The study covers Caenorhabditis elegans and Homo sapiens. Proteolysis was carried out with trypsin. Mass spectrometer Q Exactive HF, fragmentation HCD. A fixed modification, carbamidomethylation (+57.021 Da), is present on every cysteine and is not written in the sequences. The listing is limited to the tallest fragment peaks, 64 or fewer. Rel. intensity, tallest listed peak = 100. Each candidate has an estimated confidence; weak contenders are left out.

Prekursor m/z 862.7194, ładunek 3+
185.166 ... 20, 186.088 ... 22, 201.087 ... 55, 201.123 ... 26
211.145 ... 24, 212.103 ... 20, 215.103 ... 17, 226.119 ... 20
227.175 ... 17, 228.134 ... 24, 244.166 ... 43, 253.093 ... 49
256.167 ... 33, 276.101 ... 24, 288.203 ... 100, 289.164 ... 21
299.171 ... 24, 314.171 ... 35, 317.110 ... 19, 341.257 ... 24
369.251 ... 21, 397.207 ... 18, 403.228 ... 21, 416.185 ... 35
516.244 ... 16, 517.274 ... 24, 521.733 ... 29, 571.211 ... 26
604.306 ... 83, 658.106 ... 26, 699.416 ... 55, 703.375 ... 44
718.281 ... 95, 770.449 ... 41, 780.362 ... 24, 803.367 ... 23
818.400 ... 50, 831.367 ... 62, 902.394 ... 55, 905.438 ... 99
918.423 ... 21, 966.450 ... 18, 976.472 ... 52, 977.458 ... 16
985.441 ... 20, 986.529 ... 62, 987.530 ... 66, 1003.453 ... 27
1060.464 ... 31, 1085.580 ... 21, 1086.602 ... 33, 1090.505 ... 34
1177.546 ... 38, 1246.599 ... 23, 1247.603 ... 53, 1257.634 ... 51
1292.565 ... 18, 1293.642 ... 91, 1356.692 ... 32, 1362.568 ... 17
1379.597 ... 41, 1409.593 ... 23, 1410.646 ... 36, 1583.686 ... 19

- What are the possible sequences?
    HDSSSGFLATGFSDSNASDVSNDLR 99%

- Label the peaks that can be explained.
  288.203  y2
403.228  y3
517.274  y4
604.306  y5
703.375  y6
818.400  y7
905.438  y8
976.472  y9
1090.505  y10
1177.546  y11
1292.565  y12
1379.597  y13
1583.686  y15
253.093  b2
571.211  b6
718.281  b7
831.367  b8
416.185  b8(2+)
902.394  b9
1003.453  b10
1060.464  b11
1409.593  b14
1362.568  y13-NH3
985.441  b10-H2O
521.733  b11-H2O(2+)
803.367  a8
186.088  int(NA)
215.103  int(DV)
317.110  int(DSN)

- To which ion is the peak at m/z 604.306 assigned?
  m/z 604.306 is y5: the last 5 residues (SNDLR), charge 1+.

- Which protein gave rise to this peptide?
  VWFA domain-containing protein (CELE_T19D12.4, O76836, Caenorhabditis elegans), residues 57 to 81.